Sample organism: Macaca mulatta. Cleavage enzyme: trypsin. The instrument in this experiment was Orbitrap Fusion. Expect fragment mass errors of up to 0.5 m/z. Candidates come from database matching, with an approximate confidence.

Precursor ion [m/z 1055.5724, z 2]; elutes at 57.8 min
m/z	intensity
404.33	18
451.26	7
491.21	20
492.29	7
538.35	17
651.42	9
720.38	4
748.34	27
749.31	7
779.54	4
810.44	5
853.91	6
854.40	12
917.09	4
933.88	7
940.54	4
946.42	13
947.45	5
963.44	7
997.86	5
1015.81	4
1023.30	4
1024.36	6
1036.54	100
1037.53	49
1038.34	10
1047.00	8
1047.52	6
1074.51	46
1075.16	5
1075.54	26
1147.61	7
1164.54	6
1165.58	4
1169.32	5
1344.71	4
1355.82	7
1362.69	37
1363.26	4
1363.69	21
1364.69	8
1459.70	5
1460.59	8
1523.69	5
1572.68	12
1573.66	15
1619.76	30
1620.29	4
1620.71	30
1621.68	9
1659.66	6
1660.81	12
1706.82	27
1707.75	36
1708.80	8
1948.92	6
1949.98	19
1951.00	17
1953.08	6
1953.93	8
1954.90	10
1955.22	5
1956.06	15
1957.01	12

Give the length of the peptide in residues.
13 amino acid residues.

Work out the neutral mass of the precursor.
The expression (m/z − 1.00728) × 2 evaluates to 2109.130 Da.

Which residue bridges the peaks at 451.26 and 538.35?
The observed gap, 87.09, agrees with the residue mass of serine (S), 87.03.

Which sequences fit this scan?
(tmtpro)-VSPC(cam)PTQPC(cam)QLSK(tmtpro) (99%)

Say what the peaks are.
b1	404.33
y1	451.26
b2	491.21
b2 iso1	492.29
y2	538.35
y3	651.42
a4	720.38
b4	748.34
b4 iso1	749.31
y4	779.54
y11 2+	810.44
y12 2+	854.40
b6	946.42
b6 iso1	947.45
y6	1036.54
y6 iso1	1037.53
b7	1074.51
y7-NH3	1147.61
y7	1164.54
y7 iso1	1165.58
y9-H2O	1344.71
y9	1362.69
b10	1459.70
b11	1572.68
y11	1619.76
b12	1659.66
y12	1706.82